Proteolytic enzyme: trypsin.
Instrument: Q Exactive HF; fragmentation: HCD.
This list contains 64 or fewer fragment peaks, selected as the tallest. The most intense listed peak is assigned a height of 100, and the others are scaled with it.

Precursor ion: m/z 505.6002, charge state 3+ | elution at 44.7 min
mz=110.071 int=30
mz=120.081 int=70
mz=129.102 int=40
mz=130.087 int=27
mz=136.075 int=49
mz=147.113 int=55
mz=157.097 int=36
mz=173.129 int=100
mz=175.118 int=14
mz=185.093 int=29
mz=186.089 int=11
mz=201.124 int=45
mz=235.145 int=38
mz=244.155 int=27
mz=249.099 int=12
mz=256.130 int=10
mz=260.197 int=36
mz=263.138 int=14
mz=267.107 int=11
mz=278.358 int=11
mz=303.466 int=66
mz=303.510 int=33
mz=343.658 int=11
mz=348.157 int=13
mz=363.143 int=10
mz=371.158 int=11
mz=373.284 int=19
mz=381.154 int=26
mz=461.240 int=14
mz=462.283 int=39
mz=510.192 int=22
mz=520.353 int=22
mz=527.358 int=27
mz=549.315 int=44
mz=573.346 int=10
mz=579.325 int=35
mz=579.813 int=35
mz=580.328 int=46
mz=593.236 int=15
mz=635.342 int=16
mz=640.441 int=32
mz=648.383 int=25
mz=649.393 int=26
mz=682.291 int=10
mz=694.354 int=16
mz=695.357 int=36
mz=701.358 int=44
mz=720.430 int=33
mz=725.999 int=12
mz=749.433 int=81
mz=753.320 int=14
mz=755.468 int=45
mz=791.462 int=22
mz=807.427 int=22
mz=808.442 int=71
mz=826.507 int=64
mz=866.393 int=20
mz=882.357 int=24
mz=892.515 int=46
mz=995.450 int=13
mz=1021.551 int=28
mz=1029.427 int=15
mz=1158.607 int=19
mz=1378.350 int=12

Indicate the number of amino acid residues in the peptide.
A total of 13 residues.

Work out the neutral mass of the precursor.
Using (m/z − 1.00728) × 3, the mass is 1513.779 Da.

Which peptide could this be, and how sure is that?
{"IDQHETAAEFLIK": "very high, 99%"}

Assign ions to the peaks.
110.071 → imm H
120.081 → imm F
129.102 → y1-H2O
130.087 → y1-NH3
147.113 → y1
201.124 → a2
260.197 → y2
348.157 → int. AEF
373.284 → y3
381.154 → int. DQH
461.240 → int. AEFL
510.192 → int. DQHE
520.353 → y4
579.813 → y10 2+
649.393 → y5
701.358 → y12 2+
720.430 → y6
791.462 → y7
866.393 → b8
892.515 → y8
995.450 → b9
1021.551 → y9
1158.607 → y10

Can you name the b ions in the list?
b8 and b9.